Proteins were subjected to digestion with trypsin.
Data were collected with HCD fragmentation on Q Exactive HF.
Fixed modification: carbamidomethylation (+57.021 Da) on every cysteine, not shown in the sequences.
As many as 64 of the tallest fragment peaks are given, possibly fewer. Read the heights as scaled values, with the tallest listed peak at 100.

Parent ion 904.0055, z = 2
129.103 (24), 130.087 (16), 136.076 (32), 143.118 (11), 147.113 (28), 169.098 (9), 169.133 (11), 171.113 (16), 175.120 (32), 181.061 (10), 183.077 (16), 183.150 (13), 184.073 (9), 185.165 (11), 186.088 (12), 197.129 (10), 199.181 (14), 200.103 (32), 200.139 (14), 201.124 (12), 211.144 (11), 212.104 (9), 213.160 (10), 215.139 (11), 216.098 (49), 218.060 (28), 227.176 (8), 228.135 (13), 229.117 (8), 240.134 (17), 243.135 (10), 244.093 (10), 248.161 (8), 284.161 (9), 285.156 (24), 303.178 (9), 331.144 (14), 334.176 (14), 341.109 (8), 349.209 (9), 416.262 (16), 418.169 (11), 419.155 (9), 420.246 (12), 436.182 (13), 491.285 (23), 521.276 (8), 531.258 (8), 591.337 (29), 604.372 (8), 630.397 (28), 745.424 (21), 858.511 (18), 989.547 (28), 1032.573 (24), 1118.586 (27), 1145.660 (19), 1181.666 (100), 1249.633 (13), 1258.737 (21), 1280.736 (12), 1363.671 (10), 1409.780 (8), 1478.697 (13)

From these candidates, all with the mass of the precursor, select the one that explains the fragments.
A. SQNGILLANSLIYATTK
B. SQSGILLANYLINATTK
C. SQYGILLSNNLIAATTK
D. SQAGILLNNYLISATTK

Best fit: C
For the b and y ions, the match counts are 5 for A, 5 for B, 11 for C and 5 for D.

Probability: 0.99
Peak assignments: 129.103 y1-H2O, 130.087 y1-NH3, 136.076 imm. Y, 147.113 y1, 216.098 b2, 248.161 y2, 334.176 int YGI, 349.209 y3, 418.169 b4-H2O, 419.155 b4-NH3, 420.246 y4, 436.182 b4, 491.285 y5, 531.258 b5-H2O, 604.372 y6, 1032.573 y10, 1145.660 y11, 1258.737 y12